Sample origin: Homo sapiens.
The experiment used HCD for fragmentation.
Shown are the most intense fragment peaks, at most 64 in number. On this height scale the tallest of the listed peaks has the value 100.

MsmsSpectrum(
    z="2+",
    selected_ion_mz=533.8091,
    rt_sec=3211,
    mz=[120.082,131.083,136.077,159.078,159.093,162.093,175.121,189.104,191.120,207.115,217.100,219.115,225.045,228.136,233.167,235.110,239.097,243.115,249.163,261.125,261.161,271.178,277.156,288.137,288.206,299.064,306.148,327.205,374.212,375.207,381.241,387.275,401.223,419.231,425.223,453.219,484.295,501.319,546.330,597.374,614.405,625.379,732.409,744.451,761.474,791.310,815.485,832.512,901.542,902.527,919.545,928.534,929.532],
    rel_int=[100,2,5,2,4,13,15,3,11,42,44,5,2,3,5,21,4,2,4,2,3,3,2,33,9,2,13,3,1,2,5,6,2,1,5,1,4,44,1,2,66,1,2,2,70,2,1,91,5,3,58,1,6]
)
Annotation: immonium F = 120.082, y7 = 832.512, y6 = 761.474, y5 = 614.405, y8 = 919.545, y4 = 501.319, b2-H2O = 217.100, a2 = 207.115, b3-H2O = 288.137, b2 = 235.110, y1 = 175.121, b3 = 306.148, int(AF-CO) = 191.120, y2 = 288.206, y3 = 387.275, int(AF) = 219.115, y8-H2O = 901.542, a4 = 425.223, int(FL-CO) = 233.167, y6 2+ = 381.241, y4-NH3 = 484.295, int(LN) = 228.136, int(FL) = 261.161, int(LNV) = 327.205, y2-NH3 = 271.178, y8-NH3 = 902.527, int(SA-CO) = 131.083, y6-NH3 = 744.451, int(FLN) = 375.207, int(SA) = 159.078, y5-NH3 = 597.374, b4 = 453.219, y7-NH3 = 815.485, int(SAFL) = 419.231
Possible identities:
* FSAFLNVLR, probability 0.99
Formula: C51H79N13O12 | Observed mass: 1065.604 Da | Residues whose order the peaks leave open: none